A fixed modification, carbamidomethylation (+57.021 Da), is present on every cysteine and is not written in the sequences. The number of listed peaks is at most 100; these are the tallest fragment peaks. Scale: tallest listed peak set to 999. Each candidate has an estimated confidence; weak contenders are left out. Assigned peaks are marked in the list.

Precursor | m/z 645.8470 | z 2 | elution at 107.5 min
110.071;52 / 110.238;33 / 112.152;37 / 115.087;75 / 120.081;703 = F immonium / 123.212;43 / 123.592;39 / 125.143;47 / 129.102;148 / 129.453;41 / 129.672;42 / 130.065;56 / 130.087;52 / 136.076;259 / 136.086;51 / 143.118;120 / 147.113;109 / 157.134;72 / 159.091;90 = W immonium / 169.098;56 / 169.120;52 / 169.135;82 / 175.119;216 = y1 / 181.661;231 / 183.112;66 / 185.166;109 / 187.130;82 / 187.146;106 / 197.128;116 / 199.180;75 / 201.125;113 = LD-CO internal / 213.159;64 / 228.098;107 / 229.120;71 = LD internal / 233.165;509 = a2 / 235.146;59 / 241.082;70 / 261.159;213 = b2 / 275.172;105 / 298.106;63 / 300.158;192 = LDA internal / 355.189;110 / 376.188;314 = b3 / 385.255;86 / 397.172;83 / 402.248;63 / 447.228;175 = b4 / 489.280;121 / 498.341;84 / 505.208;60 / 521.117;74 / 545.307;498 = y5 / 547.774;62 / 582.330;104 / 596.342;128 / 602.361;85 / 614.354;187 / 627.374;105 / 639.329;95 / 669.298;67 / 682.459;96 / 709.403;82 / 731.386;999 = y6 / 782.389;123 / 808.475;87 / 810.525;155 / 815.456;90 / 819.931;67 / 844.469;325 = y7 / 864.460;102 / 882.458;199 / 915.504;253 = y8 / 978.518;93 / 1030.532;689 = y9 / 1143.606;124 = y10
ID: FLDALWGEIAR
Assignment confidence: 99%
Modifications: none; Theoretical neutral mass: 1289.6768 Da; Bond coverage: 7 of 10; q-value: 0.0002; From protein: ESX-5 secretion system protein EccC5 (eccC5, P9WNA5); Species: Mycobacterium tuberculosis; Observed mass: 1289.679 Da; Order not shown by the fragments: G7-A10

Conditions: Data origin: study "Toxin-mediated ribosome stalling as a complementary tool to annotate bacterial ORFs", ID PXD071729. The sample material stems from Mycobacterium tuberculosis H37Rv. Proteins were subjected to digestion with trypsin. Measured on Orbitrap Eclipse.